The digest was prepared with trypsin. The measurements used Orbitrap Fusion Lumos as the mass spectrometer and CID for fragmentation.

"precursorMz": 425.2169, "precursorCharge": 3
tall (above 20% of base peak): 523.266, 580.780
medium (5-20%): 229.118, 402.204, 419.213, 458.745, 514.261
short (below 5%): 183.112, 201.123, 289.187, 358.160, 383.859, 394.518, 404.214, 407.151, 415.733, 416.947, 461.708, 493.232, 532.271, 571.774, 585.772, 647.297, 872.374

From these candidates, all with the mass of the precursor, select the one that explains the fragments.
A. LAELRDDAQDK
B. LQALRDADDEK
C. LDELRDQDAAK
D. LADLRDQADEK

Candidate C, LDELRDQDAAK.

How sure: 0.99
Explained peaks:
y9++: 523.27
y10++: 580.78
y8++: 458.75
b2: 229.12
parent-H2O+++: 419.21
y7++: 402.20
y5-H2O: 514.26
a2: 201.12
b8++: 493.23
y3: 289.19
y10-H2O++: 571.77
b3: 358.16
y5: 532.27
y6: 647.30
y4: 404.21